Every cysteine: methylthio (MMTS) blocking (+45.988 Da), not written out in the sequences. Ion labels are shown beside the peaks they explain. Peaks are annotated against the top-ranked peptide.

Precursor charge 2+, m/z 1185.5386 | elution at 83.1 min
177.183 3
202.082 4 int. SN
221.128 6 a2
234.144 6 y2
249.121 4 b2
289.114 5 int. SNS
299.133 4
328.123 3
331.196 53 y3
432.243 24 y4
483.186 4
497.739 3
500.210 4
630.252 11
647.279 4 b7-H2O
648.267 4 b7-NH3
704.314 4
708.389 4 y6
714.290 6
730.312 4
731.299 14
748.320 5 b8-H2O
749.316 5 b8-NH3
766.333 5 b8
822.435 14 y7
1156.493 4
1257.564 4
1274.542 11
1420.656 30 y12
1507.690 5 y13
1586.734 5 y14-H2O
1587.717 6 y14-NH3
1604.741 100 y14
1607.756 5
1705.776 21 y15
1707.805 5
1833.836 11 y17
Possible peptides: {"TFSNSGATPSPEQEDNYLTPSK": 0.99}
Mods: none | Molecular formula: C101H152N26O40 | Explained intensity: 79% | Backbone bonds with an ion: 11 of 21 | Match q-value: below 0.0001 | Taxon: Saccharomyces cerevisiae | Neutral mass: 2369.063 Da | Stretches of unproven order: T1-F2, S3-S5, G6-A7, P11-D15, Y17-L18, S21-K22

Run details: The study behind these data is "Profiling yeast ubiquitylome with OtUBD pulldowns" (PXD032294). Species sampled: Saccharomyces cerevisiae. Conditions of this sample: material: whole cell lysate, affinity pulldown eluate; medium: YPD; time: mid-exponential phase. Protein cleavage by trypsin. Data acquired on Q Exactive.